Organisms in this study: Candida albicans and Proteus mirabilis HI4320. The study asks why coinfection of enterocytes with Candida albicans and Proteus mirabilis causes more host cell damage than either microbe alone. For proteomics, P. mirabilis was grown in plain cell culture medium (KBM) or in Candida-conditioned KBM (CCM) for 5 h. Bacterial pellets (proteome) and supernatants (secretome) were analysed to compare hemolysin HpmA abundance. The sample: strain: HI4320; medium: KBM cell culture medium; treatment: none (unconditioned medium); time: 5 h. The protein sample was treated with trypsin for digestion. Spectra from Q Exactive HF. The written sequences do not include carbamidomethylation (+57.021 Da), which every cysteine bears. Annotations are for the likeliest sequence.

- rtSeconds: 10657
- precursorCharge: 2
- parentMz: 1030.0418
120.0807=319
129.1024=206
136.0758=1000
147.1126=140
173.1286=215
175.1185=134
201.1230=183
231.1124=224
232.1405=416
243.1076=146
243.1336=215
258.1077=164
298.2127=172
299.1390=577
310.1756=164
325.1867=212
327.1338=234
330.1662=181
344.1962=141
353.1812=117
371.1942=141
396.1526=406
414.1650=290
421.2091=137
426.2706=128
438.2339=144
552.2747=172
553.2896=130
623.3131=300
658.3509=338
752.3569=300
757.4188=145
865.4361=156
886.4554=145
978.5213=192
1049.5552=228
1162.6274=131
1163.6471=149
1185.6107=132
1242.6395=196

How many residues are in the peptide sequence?
Residues: 17.

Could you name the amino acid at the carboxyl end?
Lysine (K)

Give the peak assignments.
129.1024	y1-H2O
136.0758	Y immonium
147.1126	y1
173.1286	internal SL-CO
201.1230	internal SL
243.1076	internal NQ
243.1336	internal LE
258.1077	internal EQ
298.2127	internal LLA
299.1390	a2
310.1756	y2
327.1338	b2
330.1662	internal SLE
353.1812	internal LEQ-H2O
371.1942	internal LEQ
396.1526	b3-H2O
414.1650	b3
421.2091	y3-NH3
426.2706	internal QLLA
438.2339	y3
552.2747	y4
623.3131	y5
752.3569	y6
865.4361	y7
978.5213	y8
1049.5552	y9

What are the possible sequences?
YYSLEQLLALIEANQYK
Conf.: high

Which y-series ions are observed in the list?
y1, y2, y3, y4, y5, y6, y7, y8 and y9.

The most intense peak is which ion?
m/z 136.0758, ion Y immonium, the immonium ion of tyrosine.

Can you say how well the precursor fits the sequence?
The calculated value is m/z 1030.0410, and the resulting error is +0.8 ppm.